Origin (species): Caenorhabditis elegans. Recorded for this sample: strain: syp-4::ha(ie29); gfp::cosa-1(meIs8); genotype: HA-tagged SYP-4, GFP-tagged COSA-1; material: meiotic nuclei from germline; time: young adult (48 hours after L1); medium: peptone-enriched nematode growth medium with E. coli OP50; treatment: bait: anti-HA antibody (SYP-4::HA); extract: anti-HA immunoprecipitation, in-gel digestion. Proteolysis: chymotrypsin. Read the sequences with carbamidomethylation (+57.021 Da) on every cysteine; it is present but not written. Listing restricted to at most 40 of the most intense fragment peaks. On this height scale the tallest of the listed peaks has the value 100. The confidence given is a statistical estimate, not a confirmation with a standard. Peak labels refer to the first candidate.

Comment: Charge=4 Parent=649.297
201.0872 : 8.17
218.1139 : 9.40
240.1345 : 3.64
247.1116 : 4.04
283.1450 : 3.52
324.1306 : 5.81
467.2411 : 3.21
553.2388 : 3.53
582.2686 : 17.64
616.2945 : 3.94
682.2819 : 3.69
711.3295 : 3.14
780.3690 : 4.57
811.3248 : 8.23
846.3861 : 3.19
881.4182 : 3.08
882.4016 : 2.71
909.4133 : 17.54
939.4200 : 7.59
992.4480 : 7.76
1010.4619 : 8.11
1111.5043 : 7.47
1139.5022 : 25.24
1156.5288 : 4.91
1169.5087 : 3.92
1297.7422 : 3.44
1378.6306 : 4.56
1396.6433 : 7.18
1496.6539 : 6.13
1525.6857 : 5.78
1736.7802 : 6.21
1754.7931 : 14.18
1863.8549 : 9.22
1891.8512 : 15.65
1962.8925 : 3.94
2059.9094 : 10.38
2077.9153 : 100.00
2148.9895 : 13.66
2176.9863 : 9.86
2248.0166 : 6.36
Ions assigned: y2 at 218.1139, b3 at 467.2411, b4 at 582.2686, b6 at 780.3690, b7 at 909.4133, b8 at 1010.4619, b9 at 1139.5022, b11 at 1396.6433, b12 at 1525.6857, b15 at 1754.7931, b16 at 1891.8512, b17 at 1962.8925, b18 at 2077.9153, b19 at 2176.9863, b20 at 2248.0166, y2-NH3 at 201.0872, b8-H2O at 992.4480, b11-H2O at 1378.6306, b15-H2O at 1736.7802, b18-H2O at 2059.9094, a2 at 283.1450, a7 at 881.4182, a9 at 1111.5043, a16 at 1863.8549, a19 at 2148.9895, int(HAD) at 324.1306
Possible sequences:
- FYRDPTETEKEETGAHADVAEAQ 99%
Molecular formula: C110H164N30O43
Bond coverage: 15 of 22
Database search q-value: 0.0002
Source protein: Small ribosomal subunit protein uS2 (rps-0, P46769)
Protein positions: 208-230
Taxon: Caenorhabditis elegans
Measured neutral mass: 2593.159 Da
Order taken from the database: F1-R3, P5-T6, K10-E11, T13-A15, A22-Q23